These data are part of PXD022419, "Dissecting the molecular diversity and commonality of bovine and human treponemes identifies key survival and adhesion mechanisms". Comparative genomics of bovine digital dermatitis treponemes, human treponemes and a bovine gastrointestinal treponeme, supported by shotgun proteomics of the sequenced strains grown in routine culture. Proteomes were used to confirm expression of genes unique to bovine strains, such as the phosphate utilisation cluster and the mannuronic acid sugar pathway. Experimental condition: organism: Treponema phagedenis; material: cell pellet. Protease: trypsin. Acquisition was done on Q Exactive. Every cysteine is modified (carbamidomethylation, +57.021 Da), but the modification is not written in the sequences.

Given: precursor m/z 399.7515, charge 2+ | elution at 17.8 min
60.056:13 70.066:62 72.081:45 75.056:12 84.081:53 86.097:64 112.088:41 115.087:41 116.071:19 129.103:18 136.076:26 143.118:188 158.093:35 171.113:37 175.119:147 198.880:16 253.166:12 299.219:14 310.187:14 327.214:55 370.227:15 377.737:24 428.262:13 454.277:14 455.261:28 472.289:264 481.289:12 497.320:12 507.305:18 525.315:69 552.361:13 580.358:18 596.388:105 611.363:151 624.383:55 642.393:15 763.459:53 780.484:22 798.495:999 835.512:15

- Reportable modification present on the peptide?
  Nope.

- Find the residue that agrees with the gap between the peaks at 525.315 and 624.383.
  Peak-to-peak difference 99.068; matches valine (V), residue mass 99.068.

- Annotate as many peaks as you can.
  * 175.119 = y1
* 472.289 = y4
* 171.113 = b2
* 327.214 = b3
* 525.315 = b5
* 624.383 = b6
* 158.093 = y1-NH3
* 454.277 = y4-H2O
* 455.261 = y4-NH3
* 611.363 = y5-NH3
* 310.187 = b3-NH3
* 507.305 = b5-H2O
* 143.118 = a2
* 299.219 = a3
* 497.320 = a5
* 596.388 = a6
* 798.495 = prec
* 70.066 = immonium P
* 72.081 = immonium V
* 86.097 = immonium L/I
* 112.088 = immonium R-NH3

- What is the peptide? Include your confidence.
  GIRPTVR
Est. probability: 98%
Other candidates: none in contention